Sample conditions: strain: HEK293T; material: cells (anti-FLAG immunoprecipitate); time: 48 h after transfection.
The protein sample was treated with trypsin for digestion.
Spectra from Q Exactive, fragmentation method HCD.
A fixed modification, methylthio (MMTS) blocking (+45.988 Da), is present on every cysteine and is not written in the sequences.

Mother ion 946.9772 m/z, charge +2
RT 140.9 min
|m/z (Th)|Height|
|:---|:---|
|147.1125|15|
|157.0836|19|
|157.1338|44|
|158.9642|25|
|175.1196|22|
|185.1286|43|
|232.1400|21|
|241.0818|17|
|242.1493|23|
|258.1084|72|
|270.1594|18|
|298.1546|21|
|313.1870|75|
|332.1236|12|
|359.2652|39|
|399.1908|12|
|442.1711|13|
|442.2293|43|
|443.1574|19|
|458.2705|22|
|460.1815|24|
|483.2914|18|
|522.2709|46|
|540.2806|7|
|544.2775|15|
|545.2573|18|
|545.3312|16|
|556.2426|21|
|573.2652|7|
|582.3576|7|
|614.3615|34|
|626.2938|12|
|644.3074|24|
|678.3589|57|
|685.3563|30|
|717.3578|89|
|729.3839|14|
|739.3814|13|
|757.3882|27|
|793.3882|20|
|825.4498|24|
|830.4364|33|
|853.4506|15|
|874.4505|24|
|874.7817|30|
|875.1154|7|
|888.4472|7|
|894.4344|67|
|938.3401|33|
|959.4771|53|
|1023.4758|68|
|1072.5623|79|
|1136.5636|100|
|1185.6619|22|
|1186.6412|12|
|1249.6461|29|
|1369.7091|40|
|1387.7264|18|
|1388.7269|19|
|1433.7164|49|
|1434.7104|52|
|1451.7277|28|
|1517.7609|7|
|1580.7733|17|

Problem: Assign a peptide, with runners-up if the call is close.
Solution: ALQEW(ox)ILETDGVSLM(ox)R
Probability: 90%
Next best: none close

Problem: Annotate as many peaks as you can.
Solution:
* 1136.5636 = y10
* 717.3578 = y12-18^2
* 1072.5623 = y10-64
* 313.1870 = b3
* 258.1084 = internal-QE
* 1023.4758 = y9
* 894.4344 = y8
* 678.3589 = y6
* 959.4771 = y9-64
* 1434.7104 = y12-18+i
* 1433.7164 = y12-18
* 522.2709 = y4
* 157.1338 = a2
* 185.1286 = b2
* 442.2293 = b4
* 614.3615 = y6-64
* 830.4364 = y8-64
* 1249.6461 = y11
* 1451.7277 = y12
* 757.3882 = b6
* 460.1815 = internal-QEW(ox)
* 644.3074 = b5
* 242.1493 = internal-LQ
* 458.2705 = y4-64
* 175.1196 = y1
* 793.3882 = y7
* 1388.7269 = y12-64+i
* 1387.7264 = y12-64
* 1580.7733 = y13
* 853.4506 = b7-17
* 442.1711 = internal-QEW(ox)-18
* 739.3814 = b6-18
* 332.1236 = internal-EW(ox)
* 626.2938 = b5-18
* 573.2652 = internal-LQEW(ox)

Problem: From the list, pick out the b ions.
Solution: b2, b3, b4, b5 and b6.